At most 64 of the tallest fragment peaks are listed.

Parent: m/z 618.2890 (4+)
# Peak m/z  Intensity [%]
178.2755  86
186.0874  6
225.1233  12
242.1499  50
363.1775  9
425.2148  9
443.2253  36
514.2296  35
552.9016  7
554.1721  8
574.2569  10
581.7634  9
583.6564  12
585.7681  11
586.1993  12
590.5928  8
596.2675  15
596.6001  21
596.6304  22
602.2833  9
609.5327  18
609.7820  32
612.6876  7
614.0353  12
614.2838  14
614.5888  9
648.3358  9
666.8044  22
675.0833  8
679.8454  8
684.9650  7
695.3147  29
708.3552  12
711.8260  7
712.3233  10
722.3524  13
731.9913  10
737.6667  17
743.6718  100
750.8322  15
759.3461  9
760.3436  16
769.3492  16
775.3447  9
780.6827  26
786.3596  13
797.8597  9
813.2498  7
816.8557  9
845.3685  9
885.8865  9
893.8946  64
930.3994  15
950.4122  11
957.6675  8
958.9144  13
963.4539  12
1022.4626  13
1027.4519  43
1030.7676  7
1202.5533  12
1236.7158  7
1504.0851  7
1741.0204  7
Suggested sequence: LQGQKEPGDQGPAHPPGADM[+15.9949]SHSL
Match probability: 0.65
Other contenders: LQGQKEPGDQGPAHPP[+15.9949]GADMSHSL, probability 0.35
Neutral mass: 2469.127 Da
Peak assignments, taking the likeliest candidate: y4+ = 443.23 | y9+ = 930.40 | y10+ = 1027.45 | y10++ = 514.23 | y13++ = 666.80 | y14++ = 695.31 | y15++ = 759.35 | y16++ = 816.86 | y17++ = 845.37 | y18++ = 893.89 | y18+++ = 596.27 | y20++ = 1022.46 | y22+++ = 743.67 | y23+++ = 786.36 | b2+ = 242.15 | b14++ = 722.35 | y4-H2O+ = 425.21 | y7-CH4SO+ = 712.32 | y8-CH4SO+ = 769.35 | y10-CH4SO+ = 963.45 | y15-NH3++ = 750.83 | b2-NH3+ = 225.12 | parent-NH3++++ = 614.04 | internal QG = 186.09 | internal GPAH = 363.18 | y18+++ isotope = 596.60 | parent-NH3++++ isotope = 614.28

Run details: Protease: trypsin. Spectra from Orbitrap Fusion Lumos.